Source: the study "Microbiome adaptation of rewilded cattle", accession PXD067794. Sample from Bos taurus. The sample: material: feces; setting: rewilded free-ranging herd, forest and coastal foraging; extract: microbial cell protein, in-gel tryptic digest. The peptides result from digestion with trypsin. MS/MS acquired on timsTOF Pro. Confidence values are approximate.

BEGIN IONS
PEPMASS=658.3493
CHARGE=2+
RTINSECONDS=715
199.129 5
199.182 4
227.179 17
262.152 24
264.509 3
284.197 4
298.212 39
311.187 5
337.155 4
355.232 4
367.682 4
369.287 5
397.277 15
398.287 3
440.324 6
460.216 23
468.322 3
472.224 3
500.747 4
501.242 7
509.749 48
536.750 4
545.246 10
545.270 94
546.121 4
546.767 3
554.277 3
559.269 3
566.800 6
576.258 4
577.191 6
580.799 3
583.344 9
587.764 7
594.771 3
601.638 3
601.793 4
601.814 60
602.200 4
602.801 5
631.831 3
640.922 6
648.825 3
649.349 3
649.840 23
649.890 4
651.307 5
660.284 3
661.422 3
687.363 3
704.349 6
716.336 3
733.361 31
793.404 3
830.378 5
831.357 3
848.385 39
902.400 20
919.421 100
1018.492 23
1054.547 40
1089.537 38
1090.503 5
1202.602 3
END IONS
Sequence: ILAVADNNKDSR
Chance of being right: 99%
Not ruled out: none close
Formula: C54H94N18O20 | Error: -3.9 ppm | Share of listed intensity explained: 83% | Bonds covered: 7 of 11 | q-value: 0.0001 | Protein: Plastin-1 (PLS1, A6H742) | Location: 59-70 | Species: Bos taurus | Order taken from the database: N7-D10, S11-R12
Annotated peaks: 919.421 (y8), 545.270 (y10++), 601.814 (y11++), 509.749 (y9++), 1054.547 (b10), 848.385 (y7), 298.212 (b3), 1089.537 (y10), 733.361 (y6), 262.152 (y2), 649.840 (parent-NH3++), 460.216 (y8++), 1018.492 (y9), 902.400 (y8-NH3), 227.179 (b2), 397.277 (b4), 583.344 (b6), 501.242 (y9-NH3++), 440.324 (a5), 369.287 (a4), 830.378 (y7-H2O), 355.232 (internal-LAVA), 199.182 (a2), 500.747 (y9-H2O++), 536.750 (y10-NH3++), 284.197 (internal-LAV), 649.349 (parent-H2O++), 1202.602 (y11), 468.322 (b5), 831.357 (y7-NH3), 716.336 (y6-NH3)